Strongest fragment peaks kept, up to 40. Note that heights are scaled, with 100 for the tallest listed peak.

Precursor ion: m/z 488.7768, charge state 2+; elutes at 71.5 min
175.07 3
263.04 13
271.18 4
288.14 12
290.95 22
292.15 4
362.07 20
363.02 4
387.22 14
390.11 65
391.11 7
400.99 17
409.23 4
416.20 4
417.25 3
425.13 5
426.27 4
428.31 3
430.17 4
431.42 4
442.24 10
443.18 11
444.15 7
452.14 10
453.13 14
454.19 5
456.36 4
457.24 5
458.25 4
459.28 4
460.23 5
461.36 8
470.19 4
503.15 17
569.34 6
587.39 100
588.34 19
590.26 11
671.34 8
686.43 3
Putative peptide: [Acetyl]-FAELSVLR (fairly high)
Mods: acetylation on the N-terminus
Formula: C45H73N11O13
Precursor error: +0.1 ppm
Explained intensity: 61%
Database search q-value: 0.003
Order not fixed by the main ion series: F1-E3
Assigned peaks:
- 175.07: y1
- 271.18: y2-NH3
- 288.14: y2
- 362.07: a3
- 387.22: y3
- 390.11: b3
- 391.11: b3 M+1
- 457.24: y4-NH3
- 503.15: b4
- 569.34: y5-H2O
- 587.39: y5
- 588.34: y5 M+1
- 590.26: b5
- 671.34: b6-H2O

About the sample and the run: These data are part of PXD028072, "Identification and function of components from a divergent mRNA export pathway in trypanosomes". The origin of the sample is Trypanosoma cruzi Dm28c. Sample details: strain: Dm28c; genotype: wild type. Protease: trypsin. What were the spectra measured on? LTQ Orbitrap XL ETD. Fragment tolerance: 0.5 m/z.